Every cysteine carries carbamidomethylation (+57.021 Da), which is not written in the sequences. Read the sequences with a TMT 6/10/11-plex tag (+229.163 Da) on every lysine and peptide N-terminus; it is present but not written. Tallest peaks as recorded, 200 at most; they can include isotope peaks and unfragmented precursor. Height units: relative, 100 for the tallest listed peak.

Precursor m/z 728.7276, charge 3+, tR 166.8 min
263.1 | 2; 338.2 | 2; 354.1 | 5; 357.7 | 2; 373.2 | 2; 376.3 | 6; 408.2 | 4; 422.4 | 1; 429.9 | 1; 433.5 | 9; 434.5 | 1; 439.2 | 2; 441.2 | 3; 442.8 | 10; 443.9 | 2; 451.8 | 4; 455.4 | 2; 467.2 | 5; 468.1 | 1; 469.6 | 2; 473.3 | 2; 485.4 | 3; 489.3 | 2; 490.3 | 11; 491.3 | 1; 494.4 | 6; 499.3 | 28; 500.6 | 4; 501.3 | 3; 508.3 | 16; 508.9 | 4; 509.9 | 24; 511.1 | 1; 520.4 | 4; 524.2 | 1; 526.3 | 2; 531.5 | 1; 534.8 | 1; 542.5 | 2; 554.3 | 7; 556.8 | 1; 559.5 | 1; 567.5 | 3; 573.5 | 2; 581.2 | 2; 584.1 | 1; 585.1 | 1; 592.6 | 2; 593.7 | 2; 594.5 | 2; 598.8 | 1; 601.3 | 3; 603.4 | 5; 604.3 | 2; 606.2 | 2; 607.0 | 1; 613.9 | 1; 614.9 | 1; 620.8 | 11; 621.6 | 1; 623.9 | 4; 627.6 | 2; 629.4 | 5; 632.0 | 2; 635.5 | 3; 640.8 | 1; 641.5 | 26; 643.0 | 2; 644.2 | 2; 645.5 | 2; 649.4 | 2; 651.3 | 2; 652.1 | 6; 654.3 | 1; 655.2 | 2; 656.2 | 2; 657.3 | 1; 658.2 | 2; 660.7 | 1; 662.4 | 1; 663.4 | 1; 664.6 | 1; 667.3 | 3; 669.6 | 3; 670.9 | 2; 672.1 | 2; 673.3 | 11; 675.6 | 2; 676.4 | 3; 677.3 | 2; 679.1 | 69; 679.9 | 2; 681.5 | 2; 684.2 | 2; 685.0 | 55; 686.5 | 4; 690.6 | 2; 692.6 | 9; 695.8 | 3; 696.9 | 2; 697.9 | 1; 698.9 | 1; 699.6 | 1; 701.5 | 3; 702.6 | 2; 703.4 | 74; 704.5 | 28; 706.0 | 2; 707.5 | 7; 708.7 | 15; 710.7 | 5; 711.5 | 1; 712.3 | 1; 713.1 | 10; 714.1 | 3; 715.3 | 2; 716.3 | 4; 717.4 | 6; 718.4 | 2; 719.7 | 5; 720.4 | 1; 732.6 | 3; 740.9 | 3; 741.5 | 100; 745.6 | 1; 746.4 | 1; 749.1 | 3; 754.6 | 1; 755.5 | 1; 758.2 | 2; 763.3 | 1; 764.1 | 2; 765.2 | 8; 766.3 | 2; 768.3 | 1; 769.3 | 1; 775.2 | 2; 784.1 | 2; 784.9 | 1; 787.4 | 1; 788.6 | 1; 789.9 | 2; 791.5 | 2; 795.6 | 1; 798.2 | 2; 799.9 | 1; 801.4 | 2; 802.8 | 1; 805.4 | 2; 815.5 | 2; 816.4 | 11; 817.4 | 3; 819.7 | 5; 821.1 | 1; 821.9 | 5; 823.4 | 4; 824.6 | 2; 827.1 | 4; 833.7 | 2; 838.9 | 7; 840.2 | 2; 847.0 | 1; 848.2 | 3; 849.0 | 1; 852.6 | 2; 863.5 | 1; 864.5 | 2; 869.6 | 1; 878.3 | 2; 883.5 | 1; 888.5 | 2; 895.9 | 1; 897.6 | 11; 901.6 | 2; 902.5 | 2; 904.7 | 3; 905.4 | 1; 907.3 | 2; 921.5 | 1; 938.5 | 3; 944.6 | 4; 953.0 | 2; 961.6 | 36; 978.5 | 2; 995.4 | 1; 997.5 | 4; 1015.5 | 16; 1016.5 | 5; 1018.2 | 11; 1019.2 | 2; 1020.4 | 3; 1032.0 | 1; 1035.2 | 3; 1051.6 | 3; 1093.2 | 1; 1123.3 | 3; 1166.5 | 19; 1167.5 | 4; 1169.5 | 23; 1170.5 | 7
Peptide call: FSHLTSLPQQLPSQQLM [high]
Theoretical neutral mass: 2183.1612 Da
Matched intensity: 39%
Cleavages seen: 9 of 16
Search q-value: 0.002
Protein: La-related protein 1 (LARP1, Q6PKG0)
Protein positions: 579-595
Protein's organism: Homo sapiens
Neutral mass: 2183.161 Da
Order not fixed by the main ion series: F1-H3, L4-T5, S6-L7, P8-Q9, P12-Q14
Annotated peaks: b11 2+ (741.5) | y6 (703.4) | b10 2+ (685.0) | b15 2+ (961.6) | y6 M+1 (704.5) | y10 (1169.5) | b7 2+ (508.3) | b7 (1015.5) | b9 2+ (620.8) | b16 2+ (1018.2) | b14 2+ (897.6) | y7 (816.4) | y10 M+1 (1170.5) | b7 M+1 (1016.5) | y8 (944.6) | y7 M+1 (817.4) | b3 (601.3) | b5 (815.5)

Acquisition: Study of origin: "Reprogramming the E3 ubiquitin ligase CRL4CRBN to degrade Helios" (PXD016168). Organism: Homo sapiens. Experimental condition: run type: fraction series; strain: Jurkat; material: cells; health: T-cell acute lymphoblastic leukemia cell line; time: 4 hours; tmt channels: vehicle (DMSO) x3, ALV1 1 µM, ALV2 1 µM; fraction: 1. Protease: trypsin. Tandem mass spectra were obtained on Orbitrap Fusion Lumos by means of CID fragmentation. Fragment masses are of low resolution, good to about 0.5 m/z.